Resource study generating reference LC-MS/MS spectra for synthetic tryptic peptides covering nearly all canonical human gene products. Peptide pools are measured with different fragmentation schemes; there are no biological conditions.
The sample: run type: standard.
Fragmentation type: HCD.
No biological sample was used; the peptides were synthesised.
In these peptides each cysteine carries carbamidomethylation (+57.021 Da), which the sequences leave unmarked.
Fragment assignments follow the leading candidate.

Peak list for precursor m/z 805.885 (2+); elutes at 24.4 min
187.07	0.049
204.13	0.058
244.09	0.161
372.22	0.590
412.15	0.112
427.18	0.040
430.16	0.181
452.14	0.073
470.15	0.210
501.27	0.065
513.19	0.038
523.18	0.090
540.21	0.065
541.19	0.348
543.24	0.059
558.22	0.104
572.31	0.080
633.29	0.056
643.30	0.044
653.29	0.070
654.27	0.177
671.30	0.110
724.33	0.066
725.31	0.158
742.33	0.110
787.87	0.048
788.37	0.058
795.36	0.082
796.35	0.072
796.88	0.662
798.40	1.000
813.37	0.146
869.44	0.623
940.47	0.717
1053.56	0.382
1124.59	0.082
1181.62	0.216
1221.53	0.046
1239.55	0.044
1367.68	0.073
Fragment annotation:
204.13: y2
372.22: y4
501.27: y5
572.31: y6
798.40: y8
869.44: y9
940.47: y10
1053.56: y11
1124.59: y12
1181.62: y13
1367.68: y15
244.09: b2
430.16: b4
558.22: b6
671.30: b7
742.33: b8
813.37: b9
1239.55: b13
412.15: b4-H2O
470.15: b5-NH3
540.21: b6-H2O
541.19: b6-NH3
653.29: b7-H2O
654.27: b7-NH3
724.33: b8-H2O
725.31: b8-NH3
795.36: b9-H2O
796.35: b9-NH3
1221.53: b13-H2O
643.30: a7
796.88: p-H2O++
187.07: internal GE
427.18: internal PEAE
Candidate peptides:
- QDGEGALAAPEAEPAGK 0.99
PTMs: none | Formula: C67H107N19O27 | Cleavages seen: 11 of 16 | Measured neutral mass: 1609.755 Da